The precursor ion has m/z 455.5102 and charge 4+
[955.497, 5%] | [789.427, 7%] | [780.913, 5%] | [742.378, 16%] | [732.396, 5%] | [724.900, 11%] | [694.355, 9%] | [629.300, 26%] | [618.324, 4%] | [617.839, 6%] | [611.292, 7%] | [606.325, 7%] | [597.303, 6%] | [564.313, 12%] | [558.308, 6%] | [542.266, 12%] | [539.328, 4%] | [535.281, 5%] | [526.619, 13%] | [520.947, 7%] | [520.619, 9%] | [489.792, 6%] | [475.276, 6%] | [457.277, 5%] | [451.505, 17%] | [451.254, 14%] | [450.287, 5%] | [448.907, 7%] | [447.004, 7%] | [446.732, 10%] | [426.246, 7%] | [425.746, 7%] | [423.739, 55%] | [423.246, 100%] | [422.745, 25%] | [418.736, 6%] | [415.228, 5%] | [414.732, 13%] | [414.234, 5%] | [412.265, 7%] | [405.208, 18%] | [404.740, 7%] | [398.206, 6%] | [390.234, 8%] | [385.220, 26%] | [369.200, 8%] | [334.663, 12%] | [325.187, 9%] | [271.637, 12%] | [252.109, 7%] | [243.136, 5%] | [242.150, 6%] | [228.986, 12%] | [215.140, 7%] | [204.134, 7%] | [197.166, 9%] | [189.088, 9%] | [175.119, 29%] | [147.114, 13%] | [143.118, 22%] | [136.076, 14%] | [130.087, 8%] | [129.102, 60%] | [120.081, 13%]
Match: KIE[Methyl]SIK[Methyl]HNVLSHTER (60%); K[Methyl]IESIK[Methyl]HNVLSHTER (15%)
Neutral mass: 1818.012 Da
Peak assignments, taking the likeliest candidate: 175.119 = y1; 405.208 = y3; 542.266 = y4; 271.637 = y4 2+; 629.300 = y5; 742.378 = y6; 955.497 = y8; 617.839 = y10 2+; 789.427 = y13 2+; 526.619 = y13 3+; 564.313 = y14 3+; 489.792 = b8 2+; 539.328 = b9 2+; 611.292 = y5-H2O; 780.913 = y13-NH3 2+; 451.254 = parent-NH3 4+; 414.234 = internal-NVLS; 451.505 = parent-NH3 4+ iso1

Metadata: Experimental condition: organism: Metallosphaera javensis; material: whole cells; treatment: none (host monoculture). Protease for the digest: trypsin. Measured on Orbitrap Exploris 480 (HCD).